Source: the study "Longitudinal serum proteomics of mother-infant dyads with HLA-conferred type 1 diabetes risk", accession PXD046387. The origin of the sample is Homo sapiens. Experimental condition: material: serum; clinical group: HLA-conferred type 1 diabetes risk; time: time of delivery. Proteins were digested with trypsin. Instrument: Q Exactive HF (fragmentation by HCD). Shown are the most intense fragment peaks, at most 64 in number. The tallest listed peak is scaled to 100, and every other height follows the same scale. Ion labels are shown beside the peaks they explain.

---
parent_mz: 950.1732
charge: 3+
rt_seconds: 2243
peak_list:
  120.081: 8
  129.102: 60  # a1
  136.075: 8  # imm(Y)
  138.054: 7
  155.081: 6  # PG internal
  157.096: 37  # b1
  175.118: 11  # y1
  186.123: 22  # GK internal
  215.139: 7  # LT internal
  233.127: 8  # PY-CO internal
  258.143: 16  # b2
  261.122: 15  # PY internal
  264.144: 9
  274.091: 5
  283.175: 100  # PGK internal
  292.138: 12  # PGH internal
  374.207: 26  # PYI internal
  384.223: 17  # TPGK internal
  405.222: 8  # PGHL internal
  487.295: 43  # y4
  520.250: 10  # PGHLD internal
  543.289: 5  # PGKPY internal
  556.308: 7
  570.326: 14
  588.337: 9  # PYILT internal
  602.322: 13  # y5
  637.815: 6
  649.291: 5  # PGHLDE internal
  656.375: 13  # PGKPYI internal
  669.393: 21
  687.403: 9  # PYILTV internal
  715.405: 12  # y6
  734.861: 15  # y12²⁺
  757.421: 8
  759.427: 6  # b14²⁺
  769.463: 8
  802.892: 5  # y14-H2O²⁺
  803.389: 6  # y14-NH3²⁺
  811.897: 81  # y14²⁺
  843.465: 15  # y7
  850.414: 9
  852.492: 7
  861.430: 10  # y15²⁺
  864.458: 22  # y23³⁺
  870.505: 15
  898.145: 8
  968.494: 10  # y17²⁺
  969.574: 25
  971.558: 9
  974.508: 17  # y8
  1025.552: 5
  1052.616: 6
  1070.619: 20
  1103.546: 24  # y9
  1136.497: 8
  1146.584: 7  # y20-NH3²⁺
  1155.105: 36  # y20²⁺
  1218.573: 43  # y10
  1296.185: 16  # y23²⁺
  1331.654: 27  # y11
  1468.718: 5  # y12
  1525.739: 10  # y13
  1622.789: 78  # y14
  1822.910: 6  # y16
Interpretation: [+43.0058]-ITPGKPYILTVPGHLDEMQLDIQAR
Confidence in the match: probable
Elemental formula: C127H206N34O38S; Matched intensity: 82%; Bond coverage: 18 of 24